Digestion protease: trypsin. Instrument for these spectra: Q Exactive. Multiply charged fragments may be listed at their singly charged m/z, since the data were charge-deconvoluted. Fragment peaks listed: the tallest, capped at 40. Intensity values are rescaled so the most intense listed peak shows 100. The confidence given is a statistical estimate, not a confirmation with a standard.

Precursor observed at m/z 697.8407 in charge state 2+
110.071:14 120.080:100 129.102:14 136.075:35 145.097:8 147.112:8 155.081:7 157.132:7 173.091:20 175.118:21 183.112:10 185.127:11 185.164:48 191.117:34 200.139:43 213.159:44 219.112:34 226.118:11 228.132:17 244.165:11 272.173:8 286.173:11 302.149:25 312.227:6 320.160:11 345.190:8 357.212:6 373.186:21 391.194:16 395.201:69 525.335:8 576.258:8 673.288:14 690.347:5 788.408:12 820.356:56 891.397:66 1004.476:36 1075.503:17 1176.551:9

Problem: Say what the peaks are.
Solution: {"175.12": "y1", "395.20": "y3", "673.29": "y5", "820.36": "y6", "891.40": "y7", "1004.48": "y8", "1075.50": "y9", "1176.55": "y10", "219.11": "b2", "320.16": "b3", "391.19": "b4", "302.15": "b3-H2O", "373.19": "b4-H2O", "191.12": "a2", "145.10": "internal AT-CO", "155.08": "internal AT-H2O", "157.13": "internal AL-CO", "173.09": "internal AT", "185.13": "internal AL", "286.17": "internal TAL", "357.21": "internal ATAL", "120.08": "imm(F)", "136.08": "imm(Y)"}

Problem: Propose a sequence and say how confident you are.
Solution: FATALAFYDGYR - confident, 99%

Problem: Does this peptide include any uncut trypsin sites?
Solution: Zero missed sites.